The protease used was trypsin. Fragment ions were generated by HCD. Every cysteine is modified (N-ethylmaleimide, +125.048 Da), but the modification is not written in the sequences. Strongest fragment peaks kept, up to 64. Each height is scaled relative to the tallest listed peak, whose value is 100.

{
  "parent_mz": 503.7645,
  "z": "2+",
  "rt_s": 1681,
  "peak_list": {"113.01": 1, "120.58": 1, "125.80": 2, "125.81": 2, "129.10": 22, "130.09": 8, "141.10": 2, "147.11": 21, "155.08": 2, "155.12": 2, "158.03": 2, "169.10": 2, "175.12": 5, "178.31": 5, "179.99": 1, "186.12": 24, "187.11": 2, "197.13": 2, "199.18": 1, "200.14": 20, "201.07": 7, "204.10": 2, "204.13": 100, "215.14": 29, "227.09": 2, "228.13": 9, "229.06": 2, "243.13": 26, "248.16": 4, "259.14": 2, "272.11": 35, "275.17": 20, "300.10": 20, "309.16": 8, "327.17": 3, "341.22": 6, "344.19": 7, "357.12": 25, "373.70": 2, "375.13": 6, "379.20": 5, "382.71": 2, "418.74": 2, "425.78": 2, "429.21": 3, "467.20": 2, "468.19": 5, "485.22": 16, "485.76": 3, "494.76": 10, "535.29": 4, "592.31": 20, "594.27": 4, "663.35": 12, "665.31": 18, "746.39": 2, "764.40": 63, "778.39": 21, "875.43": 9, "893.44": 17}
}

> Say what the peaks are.
147.11 (y1 +K); 248.16 (y2 +T); 379.20 (y3 +M); 535.29 (y5 +GV); 592.31 (y6 +G); 663.35 (y7 +A); 764.40 (y8 +T); 893.44 (y9 +E); 243.13 (b2 +IE); 129.10 (y1-H2O); 130.09 (y1-NH3); 259.14 (y5-H2O++); 373.70 (y8-H2O++); 875.43 (y9-H2O); 215.14 (a2); 494.76 (precursor-H2O++)

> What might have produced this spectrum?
{"IETAGGVMTK": "near certain"}

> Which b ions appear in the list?
b2.

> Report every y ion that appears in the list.
y1, y2, y3, y5, y6, y7, y8 and y9.